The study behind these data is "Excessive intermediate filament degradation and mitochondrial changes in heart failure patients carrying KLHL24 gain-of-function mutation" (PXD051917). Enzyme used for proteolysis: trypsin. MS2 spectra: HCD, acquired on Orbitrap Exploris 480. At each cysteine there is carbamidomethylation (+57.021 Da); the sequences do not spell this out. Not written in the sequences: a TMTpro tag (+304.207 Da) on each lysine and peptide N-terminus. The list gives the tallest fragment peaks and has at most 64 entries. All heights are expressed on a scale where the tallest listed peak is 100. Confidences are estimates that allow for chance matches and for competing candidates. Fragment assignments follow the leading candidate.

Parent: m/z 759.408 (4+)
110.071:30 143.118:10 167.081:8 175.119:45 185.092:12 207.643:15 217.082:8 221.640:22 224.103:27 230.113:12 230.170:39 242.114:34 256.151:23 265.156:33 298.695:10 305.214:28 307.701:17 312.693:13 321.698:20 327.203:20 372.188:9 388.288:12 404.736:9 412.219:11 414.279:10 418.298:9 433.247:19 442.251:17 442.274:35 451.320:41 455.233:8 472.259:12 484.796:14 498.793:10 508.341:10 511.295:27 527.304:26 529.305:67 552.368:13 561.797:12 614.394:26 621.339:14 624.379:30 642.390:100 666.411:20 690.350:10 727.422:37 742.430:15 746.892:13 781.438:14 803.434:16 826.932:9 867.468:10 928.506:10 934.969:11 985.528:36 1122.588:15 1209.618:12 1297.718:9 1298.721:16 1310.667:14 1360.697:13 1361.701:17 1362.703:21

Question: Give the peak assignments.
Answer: y1 +K 451.320 | y2 +T 552.368 | y3 +N 666.411 | y4 +D 781.438 | y5 +F 928.506 | y6 +G 985.528 | y7 +H 1122.588 | y7(2+) 561.797 | y8 +S 1209.618 | y9 +T 1310.667 | y12(2+) +TQI 826.932 | y14(2+) +SE 934.969 | b1 +H 442.274 | b1(2+) 221.640 | b2 +S 529.305 | b2(2+) 265.156 | b3 +L 642.390 | b3(2+) 321.698 | b6(2+) +PSG 442.251 | b7(2+) +L 498.793 | b8(2+) +G 527.304 | b2-H2O 511.295 | b2-H2O(2+) 256.151 | b3-H2O 624.379 | b3-H2O(2+) 312.693 | b5-H2O(2+) 404.736 | b6-H2O(2+) 433.247 | a1 414.279 | a3 614.394 | int(PS-H2O) 167.081 | int(PS) 185.092 | int(SE) 217.082 | int(PSG-H2O) 224.103 | int(TQ) 230.113 | int(PSG) 242.114 | int(PSGLG) 412.219 | imm(H) 110.071 | intact tag 305.214

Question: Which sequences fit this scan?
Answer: HSLPSGLGLSETQITSHGFDNTK
Reliability: confident

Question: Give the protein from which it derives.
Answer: Arfaptin-1 (ARFIP1, P53367), residues 35 to 57.

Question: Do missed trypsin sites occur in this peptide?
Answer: No.

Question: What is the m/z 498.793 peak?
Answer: The signal at m/z 498.793 corresponds to b7(2+), namely the first 7 residues (HSLPSGL), charge 2+.